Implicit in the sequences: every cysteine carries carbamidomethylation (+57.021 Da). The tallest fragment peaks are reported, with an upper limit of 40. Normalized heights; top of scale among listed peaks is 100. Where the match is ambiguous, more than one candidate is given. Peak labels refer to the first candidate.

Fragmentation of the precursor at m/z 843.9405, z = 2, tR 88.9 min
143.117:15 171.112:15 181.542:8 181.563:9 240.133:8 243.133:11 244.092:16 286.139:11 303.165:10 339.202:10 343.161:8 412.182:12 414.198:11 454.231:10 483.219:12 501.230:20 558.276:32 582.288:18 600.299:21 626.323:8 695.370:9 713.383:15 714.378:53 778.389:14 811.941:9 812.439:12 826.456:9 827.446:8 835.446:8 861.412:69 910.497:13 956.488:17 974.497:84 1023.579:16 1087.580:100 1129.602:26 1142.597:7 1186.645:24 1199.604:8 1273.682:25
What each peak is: y_5 558.276, y_6 714.378, y_7 861.412, y_8 974.497, y_9 1087.580, y_10 1186.645, y_11 1273.682, b_2 171.112, b_3 286.139, b_4 414.198, b_5 501.230, b_6 600.299, b_7 713.383, b_10 1129.602, b_14^2+ 778.389, y_2-18 243.133, y_8-64 910.497, y_9-64 1023.579, b_5-18 483.219, b_6-18 582.288, b_7-18 695.370, a_2 143.117, p-64^2+ 811.941, internal DQ 244.092, internal VDQ 343.161, p-64^2+ isotope 812.439
Peptide: AVDQSVLLM(ox)RPEAEL (confidence 99%)
Mods: oxidation on M9 | Elemental formula: C72H123N19O25S | Bonds covered: 10 of 14 | Source protein: Alpha-2-macroglobulin (A2M, Q7SIH1) | Position in protein: 599-613 | Taxon: Bos taurus | Neutral mass: 1685.866 Da | Termini: one end was not made by the enzyme | Residues the ladder does not order: A1-V2, P11-E14

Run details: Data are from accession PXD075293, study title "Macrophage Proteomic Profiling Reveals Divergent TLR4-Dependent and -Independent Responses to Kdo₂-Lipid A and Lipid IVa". The sample analysed here came from Mus musculus. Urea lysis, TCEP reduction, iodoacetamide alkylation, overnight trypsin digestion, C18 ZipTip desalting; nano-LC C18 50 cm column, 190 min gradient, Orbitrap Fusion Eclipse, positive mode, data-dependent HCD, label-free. The sample: strain: immortalized bone-marrow-derived macrophages (iBMDM); material: cells; genotype: wild type; treatment: Pam3CSK4 priming then transfected Kdo2-lipid A (double stimulation); time: 6 h priming then 24 h transfection. Proteolysis was carried out with trypsin. Frag. method: HCD.